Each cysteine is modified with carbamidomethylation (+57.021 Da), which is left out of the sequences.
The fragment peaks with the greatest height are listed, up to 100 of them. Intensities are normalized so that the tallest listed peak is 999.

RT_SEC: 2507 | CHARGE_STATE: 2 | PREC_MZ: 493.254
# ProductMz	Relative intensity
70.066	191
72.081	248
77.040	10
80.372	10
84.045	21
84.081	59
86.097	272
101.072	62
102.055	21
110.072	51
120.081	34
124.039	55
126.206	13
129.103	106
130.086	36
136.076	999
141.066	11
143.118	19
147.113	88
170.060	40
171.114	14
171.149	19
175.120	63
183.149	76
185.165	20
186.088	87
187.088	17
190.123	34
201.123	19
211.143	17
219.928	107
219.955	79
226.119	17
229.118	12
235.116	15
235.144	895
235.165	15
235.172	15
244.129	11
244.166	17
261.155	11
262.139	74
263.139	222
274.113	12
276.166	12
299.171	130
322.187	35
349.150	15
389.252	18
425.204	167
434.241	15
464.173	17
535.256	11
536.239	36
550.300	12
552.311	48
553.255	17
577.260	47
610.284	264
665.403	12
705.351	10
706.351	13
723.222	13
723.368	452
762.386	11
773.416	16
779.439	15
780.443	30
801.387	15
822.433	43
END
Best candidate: YVIGQYDK
Estimated confidence: high
Calculated monoisotopic mass: 984.4916 Da | Cleavages seen: 6 of 7 | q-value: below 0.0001 | Taxon: Drosophila melanogaster | Observed mass: 984.493 Da
Peak labels: y1 at 147.11; y2 at 262.14; y3 at 425.20; y5 at 610.28; y6 at 723.37; y7 at 822.43; b2 at 263.14; y1-H2O at 129.10; y1-NH3 at 130.09; y2-H2O at 244.13; y4-H2O at 535.26; y4-NH3 at 536.24; y6-H2O at 705.35; b6-H2O at 706.35; a2 at 235.14; int. IG-CO at 143.12; int. IG at 171.11; int. GQ at 186.09; int. IGQ at 299.17; int. GQY at 349.15; immonium V at 72.08; immonium Q-NH3 at 84.05; immonium K-NH3 at 84.08; immonium L/I at 86.10; immonium Q at 101.07; immonium Y at 136.08

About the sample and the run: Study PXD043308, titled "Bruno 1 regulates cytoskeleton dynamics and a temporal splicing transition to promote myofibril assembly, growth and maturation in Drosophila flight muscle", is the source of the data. The sample comes from Drosophila melanogaster. Sample conditions: material: flight muscle. Protease for the digest: trypsin. The mass spectrometer used was Q Exactive HF, with HCD as the fragmentation method.